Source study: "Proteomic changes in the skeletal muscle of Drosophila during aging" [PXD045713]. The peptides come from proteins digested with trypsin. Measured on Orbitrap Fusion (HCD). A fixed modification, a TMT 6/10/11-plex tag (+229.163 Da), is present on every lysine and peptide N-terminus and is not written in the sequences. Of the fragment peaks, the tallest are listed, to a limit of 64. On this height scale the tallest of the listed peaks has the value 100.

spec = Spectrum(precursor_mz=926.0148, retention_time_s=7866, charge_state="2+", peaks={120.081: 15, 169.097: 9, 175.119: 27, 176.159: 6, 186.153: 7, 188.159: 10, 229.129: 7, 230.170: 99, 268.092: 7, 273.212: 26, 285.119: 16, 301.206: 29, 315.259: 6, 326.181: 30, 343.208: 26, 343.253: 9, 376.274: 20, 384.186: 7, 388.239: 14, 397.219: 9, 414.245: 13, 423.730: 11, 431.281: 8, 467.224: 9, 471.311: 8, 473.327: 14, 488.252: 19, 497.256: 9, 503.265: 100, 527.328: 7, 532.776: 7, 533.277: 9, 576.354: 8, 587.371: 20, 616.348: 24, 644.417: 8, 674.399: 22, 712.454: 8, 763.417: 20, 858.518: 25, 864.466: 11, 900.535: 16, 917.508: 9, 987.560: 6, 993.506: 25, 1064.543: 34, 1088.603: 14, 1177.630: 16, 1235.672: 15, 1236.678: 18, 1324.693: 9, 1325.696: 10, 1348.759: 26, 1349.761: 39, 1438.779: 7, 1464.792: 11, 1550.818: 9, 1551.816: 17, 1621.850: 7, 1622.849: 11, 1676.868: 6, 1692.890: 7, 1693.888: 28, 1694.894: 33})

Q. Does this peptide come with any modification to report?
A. No, none.

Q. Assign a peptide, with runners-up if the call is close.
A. ASDLFTEAIFLAPAR - 0.99

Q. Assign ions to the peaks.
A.
m/z 175.12: y1+
m/z 343.21: y3+
m/z 414.25: y4+
m/z 527.33: y5+
m/z 674.40: y6+
m/z 858.52: y8+
m/z 987.56: y9+
m/z 1088.60: y10+
m/z 1235.67: y11+
m/z 1348.76: y12+
m/z 1550.82: y14+
m/z 301.21: b1+
m/z 388.24: b2+
m/z 503.27: b3+
m/z 616.35: b4+
m/z 763.42: b5+
m/z 864.47: b6+
m/z 993.51: b7+
m/z 1064.54: b8+
m/z 1177.63: b9+
m/z 1324.69: b10+
m/z 229.13: y2-NH3+
m/z 326.18: y3-NH3+
m/z 397.22: y4-NH3+
m/z 273.21: a1+
m/z 169.10: int AP
m/z 120.08: imm. F
m/z 230.17: intact tag
m/z 1236.68: y11+ isotope
m/z 1325.70: b10+ isotope
m/z 1349.76: y12+ isotope

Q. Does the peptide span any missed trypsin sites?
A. None.

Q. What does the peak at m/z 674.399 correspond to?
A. mz=674.399; ion=y6+; description=the last 6 residues (FLAPAR), charge 1+

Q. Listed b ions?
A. b1, b2, b3, b4, b5, b6, b7, b8, b9 and b10.

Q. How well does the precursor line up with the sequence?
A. Taking 926.0143 as the calculated m/z, the error equals +0.5 ppm.